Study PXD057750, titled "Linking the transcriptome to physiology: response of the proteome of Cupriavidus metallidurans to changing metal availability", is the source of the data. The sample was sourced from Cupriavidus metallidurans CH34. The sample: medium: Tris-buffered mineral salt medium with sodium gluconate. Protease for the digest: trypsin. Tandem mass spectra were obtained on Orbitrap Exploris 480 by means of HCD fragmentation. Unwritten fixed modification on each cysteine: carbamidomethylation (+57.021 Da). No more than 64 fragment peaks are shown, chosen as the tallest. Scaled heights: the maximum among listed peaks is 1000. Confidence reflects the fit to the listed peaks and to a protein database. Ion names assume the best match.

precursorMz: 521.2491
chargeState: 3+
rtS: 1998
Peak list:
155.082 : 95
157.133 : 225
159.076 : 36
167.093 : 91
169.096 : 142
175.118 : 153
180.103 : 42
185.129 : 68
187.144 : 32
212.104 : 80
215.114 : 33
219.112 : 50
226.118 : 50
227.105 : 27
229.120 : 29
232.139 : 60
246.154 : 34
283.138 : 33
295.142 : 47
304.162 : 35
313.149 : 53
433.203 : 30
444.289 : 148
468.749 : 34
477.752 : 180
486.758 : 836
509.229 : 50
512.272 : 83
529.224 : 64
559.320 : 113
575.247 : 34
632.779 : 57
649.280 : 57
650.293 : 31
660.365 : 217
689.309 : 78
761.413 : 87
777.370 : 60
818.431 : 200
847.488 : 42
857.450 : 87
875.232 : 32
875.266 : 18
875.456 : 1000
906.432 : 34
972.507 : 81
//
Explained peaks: y1 +R = 175.118, y2 +E = 304.162, y3 +E = 433.203, y5 +SE = 649.280, y6 +K = 777.370, y9^2 +DQE = 575.247, y10^2 +D = 632.779, y11^2 +I = 689.309, b2 +AI = 185.129, y8-NH3^2 = 509.229, a2 = 157.133
Match: AIIDDQEKSEEER
P(correct): 99%
Modified residues: none | Precursor error: -0.8 ppm | Cleavages seen: 8 of 12 | From protein: Small ribosomal subunit protein uS14 (rpsN, Q1LI50) | Location: 29-41 | Organism: Cupriavidus metallidurans